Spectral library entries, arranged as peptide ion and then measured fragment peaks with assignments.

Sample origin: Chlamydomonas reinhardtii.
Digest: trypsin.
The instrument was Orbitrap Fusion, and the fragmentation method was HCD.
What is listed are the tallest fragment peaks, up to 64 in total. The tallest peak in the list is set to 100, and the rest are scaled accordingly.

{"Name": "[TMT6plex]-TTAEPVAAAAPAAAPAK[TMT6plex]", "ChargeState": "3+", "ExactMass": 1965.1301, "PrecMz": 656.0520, "mzs": [115.087,141.102,143.082,169.097,169.133,173.476,197.129,214.119,230.170,240.135,268.166,272.687,283.177,311.172,316.676,339.203,356.197,365.203,376.276,382.207,391.734,400.740,405.733,414.235,414.737,427.769,432.262,441.251,447.313,449.755,450.256,485.280,485.775,503.304,521.294,543.364,544.367,556.813,560.361,604.353,615.404,624.347,631.340,632.346,635.347,686.441,729.400,757.479,800.474,810.460,827.463,828.468,853.529,854.532,871.511,881.496,899.505,925.569,970.543,996.608,1041.580,1084.620,1111.614,1112.618], "intensities": [1,5,3,13,3,1,2,3,5,23,6,6,6,15,1,2,3,25,13,2,1,8,2,2,33,7,1,2,6,2,57,1,31,4,9,4,100,3,2,2,25,1,2,50,3,17,3,8,2,4,1,18,2,65,1,1,15,5,13,2,20,2,1,28], "ann": ["int(AA-28)","int(AP-28)","int(AA)","int(AP)","int(PV-28)","","int(PV)","int(AAA)","tag ion","int(AAP)","int(PVA)","y3^2","","int(AAAP)","","int(PVAA)","","","y1","","","","","","","y7^2","b2","","y2","","","","","b3","","","y3","","","a4","y4","","","b4","","y5","b5","y6","a6","b6-18","","b6","","y7","a7","b7-18","b7","y8","b8","y9","b9","a10","","b10"]}
Confidence: 99%

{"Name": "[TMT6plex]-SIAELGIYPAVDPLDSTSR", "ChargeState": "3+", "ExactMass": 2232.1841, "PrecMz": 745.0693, "mzs": [120.081,136.076,141.102,169.097,169.134,173.470,175.119,186.112,201.087,214.108,229.156,230.171,248.180,263.192,268.166,285.145,332.162,372.229,376.275,383.192,400.742,414.187,450.231,481.263,501.322,565.259,579.293,630.367,678.348,687.905,688.405,709.482,742.436,743.453,758.456,765.387,775.395,792.415,799.473,800.473,836.437,865.467,885.567,886.554,890.422,912.568,913.558,961.513,985.546,989.492,993.044,1048.610,1058.626,1060.528,1074.597,1075.608,1076.621,1122.573,1129.674,1157.582,1320.633,1330.747,1333.747,1334.732], "intensities": [3,35,5,13,3,17,3,4,15,9,4,8,6,8,4,21,4,3,7,11,8,15,13,3,4,3,10,24,3,4,4,2,3,13,5,6,74,3,5,100,3,3,10,3,22,2,57,51,2,16,3,2,2,13,5,6,22,2,3,60,5,7,4,3], "ann": ["","imm. Y","int(PA-28)","int(PA)","","","y1","","int(AE)","","","tag ion","","","int(PAV)","","int(YPA)","","","int(PAVD)","","","y4","","b3","y5","y11^2","b4","y6","","","","","b5","","","y7","","","b6","","","a7","","y8","","b7","","","y9","","","","y10","","","b8","","","y11","","","",""]}
Confidence: 99%

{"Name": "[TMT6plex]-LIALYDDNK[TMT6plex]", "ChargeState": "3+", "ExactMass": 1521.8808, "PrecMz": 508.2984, "mzs": [119.049,136.076,136.085,173.472,184.097,185.056,203.067,216.145,230.170,231.061,233.092,247.129,249.160,251.103,277.154,279.098,294.662,313.244,315.259,330.271,343.254,376.276,386.259,392.182,394.125,414.291,428.344,455.345,456.269,456.339,473.291,489.316,490.320,499.382,526.377,527.376,587.336,588.322,604.345,605.347,612.466,616.320,639.459,640.461,656.420,675.354,685.336,702.362,703.350,719.373,720.374,730.357,731.347,769.505,775.529,786.532,803.525,848.399,865.425,866.418,883.439,918.554,1033.575], "intensities": [2,69,1,1,2,2,3,1,20,4,2,4,2,3,1,9,1,4,3,4,10,22,1,1,3,1,2,1,1,24,5,1,33,4,4,100,2,6,1,30,8,1,3,94,7,1,3,8,11,1,36,1,1,2,2,1,6,1,3,3,7,4,2], "ann": ["","imm. Y","","","","","int(DD-28)","","tag ion","int(DD)","","","int(LY-28)","int(YD-28)","int(LY)","int(YD)","y3-17^2","","a1","","b1","y1","","int(LYD)","int(YDD)","","a2","","","b2","y2-17","","y2","a3","","b3","y3-18","y3-17","","y3","a4","","","b4","","","","y4-18","y4-17","","y4","","","","a5","","b5","","y5-18","y5-17","y5","b6","b7"]}
Confidence: 90%

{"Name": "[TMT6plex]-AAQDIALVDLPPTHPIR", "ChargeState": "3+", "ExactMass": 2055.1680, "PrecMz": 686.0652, "mzs": [110.070,116.173,157.133,173.466,173.485,175.120,183.149,185.129,185.165,201.123,213.159,215.102,230.169,261.660,301.207,308.169,328.187,350.714,360.711,364.711,372.246,376.273,385.256,399.224,400.229,409.238,433.218,456.771,465.783,500.306,506.305,522.311,614.328,615.330,623.362,643.360,661.367,700.411,703.396,720.416,727.419,728.416,752.400,757.434,771.457,773.441,777.451,798.450,799.452,817.469,884.538,912.537,930.554,932.545,950.412,1011.604,1028.566,1045.580,1126.631,1144.650,1215.606,1239.717,1257.730,1328.755], "intensities": [1,1,1,4,1,4,1,3,2,2,2,2,2,1,2,4,6,9,5,15,2,1,6,2,23,30,3,6,1,4,2,3,2,46,3,1,2,1,1,28,1,24,1,2,2,2,1,2,81,100,2,29,17,2,1,4,2,29,32,12,1,7,4,2], "ann": ["imm. H","","int(IA-28)","","","y1","","int(IA)","int(LV-28)","","int(LV)","int(VD)","tag ion","y4^2","b1","","int(LVD)","","y6^2","","b2","","y3","int(ALVD)","y7-18^2","y7^2","int(PPTH)","y8-18^2","y8^2","b3","","y4","","b4","y5","int(PPTHPI)","","","y6-17","y6","","b5","","","a6","","","","b6","y7","a7","b7","y8","","","b8","","y9","b9","y10","","b10","y11",""]}
Confidence: 99%

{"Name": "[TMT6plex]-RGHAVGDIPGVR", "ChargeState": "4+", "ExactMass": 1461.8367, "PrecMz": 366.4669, "mzs": [110.072,112.112,116.070,143.118,155.082,157.097,158.092,173.478,175.119,214.635,230.171,248.181,254.150,257.161,268.169,274.188,276.682,282.167,290.680,296.171,303.687,312.201,314.183,317.685,326.198,331.209,343.753,344.252,353.220,358.227,361.735,375.733,376.229,376.281,386.269,390.244,393.234,395.728,396.235,404.244,411.236,412.756,425.765,428.262,443.293,452.750,453.245,458.283,461.256,461.757,470.272,471.314,535.329,563.326,580.354,591.358,623.395,634.367,651.391,693.393,765.377,767.389,850.510,922.504], "intensities": [4,5,2,2,9,3,7,2,20,21,5,2,3,3,10,6,6,19,12,3,3,14,5,9,15,40,2,3,3,3,12,8,3,3,2,2,4,2,2,14,10,6,17,57,2,2,8,4,4,100,2,2,2,8,3,6,2,4,4,3,9,4,2,5], "ann": ["imm. H","","","","int(PG)","int(VG)","y1-17","","y1","y4^2","tag ion","","int(PGV)","y2-17","","y2","","b3-17^2","b3^2","","","","y3-17","b4-17^2","b4^2","y3","","","","","","b5^2","","","b1","","","b6-17^2","","b6^2","y4-17","","","y4","b2","b7-18^2","b7-17^2","","","b7^2","","","","b3-17","b3","","a4","b4-17","b4","","","","","b7"]}
Confidence: 99%

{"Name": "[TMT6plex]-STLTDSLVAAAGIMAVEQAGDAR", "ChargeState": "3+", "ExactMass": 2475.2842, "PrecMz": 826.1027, "mzs": [143.081,173.469,175.118,229.129,230.169,242.151,246.156,271.141,365.076,376.274,403.728,408.719,417.231,417.727,418.211,465.261,474.268,489.242,514.804,523.801,523.884,531.336,559.320,585.836,594.838,617.301,630.357,657.456,658.866,714.473,745.471,746.346,747.419,748.407,772.969,777.439,816.433,834.443,845.417,916.451,919.527,929.522,945.601,946.531,947.526,1046.594,1047.484,1078.626,1117.615,1160.580,1177.697,1178.691,1188.679,1217.596,1259.710,1288.640,1316.723,1353.422,1359.676,1360.661,1430.708,1431.696,1664.953,1930.406], "intensities": [5,33,6,4,4,5,54,7,6,5,4,19,4,15,11,46,31,13,5,82,6,8,66,6,48,25,21,9,23,16,5,37,21,8,6,7,35,62,50,62,7,12,4,5,100,38,79,4,20,18,5,5,17,65,6,28,13,5,15,11,8,10,4,8], "ann": ["int(AA)","","y1","y2-17","tag ion","int(VAA)","y2","int(AAAG)","","","","","","","y4","","","y5","","","","b3","","","","y6","","","","","","y7","b5","","","","b6-18","b6","y8","y9","a7","b7-18","","","b7","b8","y10","","","y11","","","b10","y12","b11","y13","b12","","y14","","y15","","",""]}
Confidence: 99%